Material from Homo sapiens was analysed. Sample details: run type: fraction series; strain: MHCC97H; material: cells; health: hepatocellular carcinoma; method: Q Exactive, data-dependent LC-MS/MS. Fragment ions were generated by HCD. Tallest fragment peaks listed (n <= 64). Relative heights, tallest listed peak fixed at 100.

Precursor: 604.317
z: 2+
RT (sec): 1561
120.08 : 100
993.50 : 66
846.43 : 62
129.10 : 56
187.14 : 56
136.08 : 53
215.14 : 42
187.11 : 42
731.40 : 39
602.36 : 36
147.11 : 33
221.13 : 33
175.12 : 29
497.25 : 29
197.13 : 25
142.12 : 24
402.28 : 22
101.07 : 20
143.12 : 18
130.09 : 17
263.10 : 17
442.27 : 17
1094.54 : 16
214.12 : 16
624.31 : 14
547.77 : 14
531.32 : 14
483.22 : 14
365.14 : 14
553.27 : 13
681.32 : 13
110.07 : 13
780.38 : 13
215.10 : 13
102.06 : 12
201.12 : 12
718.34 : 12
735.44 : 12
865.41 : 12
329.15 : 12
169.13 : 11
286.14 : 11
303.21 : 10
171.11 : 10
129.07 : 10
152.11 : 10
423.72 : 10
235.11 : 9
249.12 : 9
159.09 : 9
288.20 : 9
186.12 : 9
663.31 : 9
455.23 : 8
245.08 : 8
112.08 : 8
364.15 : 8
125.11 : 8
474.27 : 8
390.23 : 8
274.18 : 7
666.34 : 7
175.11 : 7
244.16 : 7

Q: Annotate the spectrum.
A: 147.11 = y1 +K, 303.21 = y2 +R, 402.28 = y3 +V, 531.32 = y4 +E, 602.36 = y5 +A, 731.40 = y6 +E, 846.43 = y7 +D, 423.72 = y7++, 993.50 = y8 +F, 497.25 = y8++, 1094.54 = y9 +T, 547.77 = y9++, 215.14 = b2 +LT, 129.10 = y1-H2O, 130.09 = y1-NH3, 197.13 = b2-H2O, 187.14 = a2, 221.13 = int. TF-CO, 235.11 = int. FD-CO, 245.08 = int. DE, 249.12 = int. TF, 263.10 = int. FD, 364.15 = int. TFD, 102.06 = immonium E, 120.08 = immonium F

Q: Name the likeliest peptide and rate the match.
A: LTFDEAEVRK
Posterior probability: 99%
Not ruled out: none

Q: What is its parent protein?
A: Vinculin (VCL, P18206), residues 124 to 133.

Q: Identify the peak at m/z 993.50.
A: mz=993.50; ion=y8; description=the last 8 residues (FDEAEVRK), charge 1+

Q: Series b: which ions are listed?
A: b2.

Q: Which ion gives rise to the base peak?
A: The ion at m/z 120.08 is immonium F, corresponding to the immonium ion of phenylalanine.